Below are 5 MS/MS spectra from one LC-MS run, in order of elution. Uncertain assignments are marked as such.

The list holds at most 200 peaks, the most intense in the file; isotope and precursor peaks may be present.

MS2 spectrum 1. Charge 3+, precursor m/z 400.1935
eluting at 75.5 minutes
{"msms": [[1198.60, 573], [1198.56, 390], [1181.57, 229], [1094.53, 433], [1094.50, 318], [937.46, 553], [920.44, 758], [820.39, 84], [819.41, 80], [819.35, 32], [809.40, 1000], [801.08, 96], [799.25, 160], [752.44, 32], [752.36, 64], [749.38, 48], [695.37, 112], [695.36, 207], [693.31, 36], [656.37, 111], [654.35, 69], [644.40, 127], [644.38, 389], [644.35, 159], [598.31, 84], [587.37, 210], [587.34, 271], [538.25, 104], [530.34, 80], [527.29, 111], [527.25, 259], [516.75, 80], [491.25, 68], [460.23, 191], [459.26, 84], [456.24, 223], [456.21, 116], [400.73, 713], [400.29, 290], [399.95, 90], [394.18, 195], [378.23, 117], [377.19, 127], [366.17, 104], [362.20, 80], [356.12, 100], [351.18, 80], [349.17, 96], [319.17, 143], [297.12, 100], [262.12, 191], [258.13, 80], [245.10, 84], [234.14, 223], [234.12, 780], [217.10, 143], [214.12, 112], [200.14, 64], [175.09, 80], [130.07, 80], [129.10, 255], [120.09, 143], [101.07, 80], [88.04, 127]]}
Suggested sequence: NFQGGPAAHGSR
Confidence in the match: 99%
Molecular formula: C50H75N19O16
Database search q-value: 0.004
Protein match: Large ribosomal subunit protein uL3 (rplC, P56031)
Cleavage: one end was not made by the enzyme
Residues the ladder does not order: N1-F2, G10-R12
Fragment ions:
234.12 → a2
245.10 → b2-NH3
262.12 → b2
319.17 → y3
456.24 → y4
460.23 → y10-H2O^2
598.31 → y6
695.36 → y7
809.40 → y9
920.44 → y10-NH3
937.46 → y10

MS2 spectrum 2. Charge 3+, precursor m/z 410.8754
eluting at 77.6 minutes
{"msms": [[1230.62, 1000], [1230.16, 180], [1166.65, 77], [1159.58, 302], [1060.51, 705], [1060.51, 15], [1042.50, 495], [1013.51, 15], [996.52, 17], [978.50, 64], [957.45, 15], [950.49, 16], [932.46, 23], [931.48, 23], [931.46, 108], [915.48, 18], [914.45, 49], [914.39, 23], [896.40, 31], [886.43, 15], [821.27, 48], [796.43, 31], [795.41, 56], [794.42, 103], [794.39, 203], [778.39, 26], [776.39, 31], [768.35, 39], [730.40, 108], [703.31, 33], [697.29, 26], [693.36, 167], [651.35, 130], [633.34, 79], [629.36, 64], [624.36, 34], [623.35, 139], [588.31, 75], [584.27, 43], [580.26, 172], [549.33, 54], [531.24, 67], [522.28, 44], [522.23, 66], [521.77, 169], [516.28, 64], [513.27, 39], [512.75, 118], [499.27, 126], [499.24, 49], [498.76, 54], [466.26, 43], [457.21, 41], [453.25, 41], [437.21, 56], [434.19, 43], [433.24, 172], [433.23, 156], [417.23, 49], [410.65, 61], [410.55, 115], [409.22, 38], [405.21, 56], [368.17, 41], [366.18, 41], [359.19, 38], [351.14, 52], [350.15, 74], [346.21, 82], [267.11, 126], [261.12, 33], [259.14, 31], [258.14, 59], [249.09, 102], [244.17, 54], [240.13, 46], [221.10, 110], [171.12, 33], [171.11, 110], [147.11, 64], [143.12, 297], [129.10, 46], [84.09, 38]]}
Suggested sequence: AVEHTLM(+15.99)SAQK
Confidence in the match: 75%
Fragment ions:
129.10 → y1-H2O
143.12 → a2
147.11 → y1
171.11 → b2
258.14 → y2-NH3
346.21 → y3
409.22 → a4
433.24 → y4
437.21 → b4
516.28 → y5-CH4SO
522.23 → y9-NH3^2
629.36 → y6-CH4SO
633.34 → b6-H2O
651.35 → b6
693.36 → y6
776.39 → y7-H2O
794.39 → y7
914.45 → y8-NH3
931.46 → y8
932.46 → y8 13C
996.52 → y9-CH4SO
1042.50 → y9-H2O
1060.51 → y9
1159.58 → y10
1230.62 → prec

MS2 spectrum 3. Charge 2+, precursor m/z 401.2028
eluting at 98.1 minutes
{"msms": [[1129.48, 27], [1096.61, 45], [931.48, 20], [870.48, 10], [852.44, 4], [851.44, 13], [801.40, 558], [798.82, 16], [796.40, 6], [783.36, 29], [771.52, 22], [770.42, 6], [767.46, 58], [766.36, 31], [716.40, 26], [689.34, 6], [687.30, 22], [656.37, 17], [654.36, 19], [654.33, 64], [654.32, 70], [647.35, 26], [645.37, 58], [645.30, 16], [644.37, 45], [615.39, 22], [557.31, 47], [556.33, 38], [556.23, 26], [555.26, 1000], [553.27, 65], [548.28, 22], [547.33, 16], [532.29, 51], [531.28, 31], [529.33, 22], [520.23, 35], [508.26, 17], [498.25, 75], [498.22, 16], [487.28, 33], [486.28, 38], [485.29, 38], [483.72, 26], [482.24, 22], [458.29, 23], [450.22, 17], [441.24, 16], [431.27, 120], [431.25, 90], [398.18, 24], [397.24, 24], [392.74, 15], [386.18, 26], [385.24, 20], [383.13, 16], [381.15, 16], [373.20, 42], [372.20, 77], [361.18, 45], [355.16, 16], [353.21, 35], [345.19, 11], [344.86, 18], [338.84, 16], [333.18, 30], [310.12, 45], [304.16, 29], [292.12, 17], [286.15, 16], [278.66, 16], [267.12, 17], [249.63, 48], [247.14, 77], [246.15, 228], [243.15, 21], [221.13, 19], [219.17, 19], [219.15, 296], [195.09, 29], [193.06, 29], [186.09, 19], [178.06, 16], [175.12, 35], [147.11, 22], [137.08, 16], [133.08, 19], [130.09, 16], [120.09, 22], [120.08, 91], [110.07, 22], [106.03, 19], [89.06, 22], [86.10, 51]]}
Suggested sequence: FVGHDAR
Confidence in the match: 98%
Molecular formula: C35H52N12O10
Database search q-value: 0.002
Cleavage: one end was not made by the enzyme
Residues the ladder does not order: none
Fragment ions:
110.07 → H immonium
120.08 → F immonium
175.12 → y1
195.09 → int GH
219.15 → a2
246.15 → y2
247.14 → b2
304.16 → b3
310.12 → int GHD
361.18 → y3
498.25 → y4
555.26 → y5
654.33 → y6

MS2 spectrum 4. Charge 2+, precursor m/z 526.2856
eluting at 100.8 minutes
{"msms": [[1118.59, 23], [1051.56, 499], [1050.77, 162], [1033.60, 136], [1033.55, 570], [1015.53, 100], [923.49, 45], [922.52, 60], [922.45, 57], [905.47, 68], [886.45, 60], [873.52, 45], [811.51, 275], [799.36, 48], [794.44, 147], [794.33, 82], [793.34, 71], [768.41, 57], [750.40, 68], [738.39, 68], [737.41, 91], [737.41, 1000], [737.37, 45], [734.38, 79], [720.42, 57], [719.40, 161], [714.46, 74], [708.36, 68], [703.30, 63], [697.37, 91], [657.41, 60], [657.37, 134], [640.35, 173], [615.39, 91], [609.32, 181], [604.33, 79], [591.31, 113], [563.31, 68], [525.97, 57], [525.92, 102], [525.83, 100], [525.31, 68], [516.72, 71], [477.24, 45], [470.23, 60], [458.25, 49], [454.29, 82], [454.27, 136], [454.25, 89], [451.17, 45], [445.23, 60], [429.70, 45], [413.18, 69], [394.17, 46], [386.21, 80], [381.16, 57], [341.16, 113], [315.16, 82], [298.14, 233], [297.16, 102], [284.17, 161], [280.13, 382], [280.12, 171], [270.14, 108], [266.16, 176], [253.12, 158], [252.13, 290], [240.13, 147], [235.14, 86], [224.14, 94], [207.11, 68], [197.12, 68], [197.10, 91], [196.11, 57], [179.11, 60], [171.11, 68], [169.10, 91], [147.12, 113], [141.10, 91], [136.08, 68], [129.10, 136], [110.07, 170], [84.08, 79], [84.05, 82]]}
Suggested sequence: EK(+57.02)PWGIHK
Confidence in the match: 50%
Lower-ranked matches: (+57.02)-EKPWGIHK, probability 15%; E(+57.02)KPWGIHK, probability 5%
These differ only in where the modification sits.
Fragment ions under the best match:
110.07 → H immonium
129.10 → y1-H2O
266.16 → y2-H2O
284.17 → y2
297.16 → b2-H2O
298.14 → b2-NH3
315.16 → b2
341.16 → int PWG
454.25 → int PWGI
454.27 → y4
640.35 → y5
737.41 → y6
750.40 → b6-H2O
768.41 → b6
905.47 → b7
922.52 → y7
1051.56 → prec

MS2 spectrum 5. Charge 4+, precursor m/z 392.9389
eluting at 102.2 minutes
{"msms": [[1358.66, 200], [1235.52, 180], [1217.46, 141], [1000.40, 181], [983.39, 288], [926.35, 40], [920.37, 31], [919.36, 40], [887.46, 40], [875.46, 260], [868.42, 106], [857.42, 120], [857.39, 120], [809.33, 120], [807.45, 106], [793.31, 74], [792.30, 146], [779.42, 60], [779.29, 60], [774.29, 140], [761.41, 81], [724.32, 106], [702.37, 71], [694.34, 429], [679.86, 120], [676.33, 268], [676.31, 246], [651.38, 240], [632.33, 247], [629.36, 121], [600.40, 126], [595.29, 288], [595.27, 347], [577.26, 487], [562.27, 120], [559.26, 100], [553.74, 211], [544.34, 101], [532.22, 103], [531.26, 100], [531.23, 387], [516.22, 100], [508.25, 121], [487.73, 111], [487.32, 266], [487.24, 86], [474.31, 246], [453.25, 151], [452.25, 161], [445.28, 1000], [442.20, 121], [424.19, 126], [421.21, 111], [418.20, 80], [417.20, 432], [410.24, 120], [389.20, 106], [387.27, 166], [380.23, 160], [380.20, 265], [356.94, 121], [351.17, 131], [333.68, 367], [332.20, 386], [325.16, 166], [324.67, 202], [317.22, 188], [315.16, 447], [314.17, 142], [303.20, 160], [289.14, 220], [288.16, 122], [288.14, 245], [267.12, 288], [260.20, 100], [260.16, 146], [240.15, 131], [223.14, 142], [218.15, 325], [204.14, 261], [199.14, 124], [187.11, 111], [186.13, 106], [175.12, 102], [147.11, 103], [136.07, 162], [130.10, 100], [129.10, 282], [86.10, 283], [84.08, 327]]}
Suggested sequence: RMENYN(+0.98)KADEVAK
Confidence in the match: 70%
Lower-ranked matches: RMEN(+0.98)YNKADEVAK, probability 25%
These differ only in where the modification sits.
Protein match: Protein translocase subunit SecA (secA, O25475)
Fragment ions under the best match:
84.08 → K-NH3 immonium
129.10 → y1-H2O
147.11 → y1
218.15 → y2
260.16 → a2
288.14 → b2
317.22 → y3
389.20 → a3
417.20 → b3
418.20 → b3 13C
531.23 → b4
553.74 → b9-NH3^2
632.33 → y6
676.31 → b11^2
792.30 → b6-NH3
793.31 → b6-NH3 13C
809.33 → b6
857.42 → y8-H2O
875.46 → y8
1235.52 → b10-NH3

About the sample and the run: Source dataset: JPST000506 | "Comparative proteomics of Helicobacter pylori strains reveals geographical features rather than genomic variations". Conditions of this sample: organism: Helicobacter pylori. Protease for the digest: trypsin.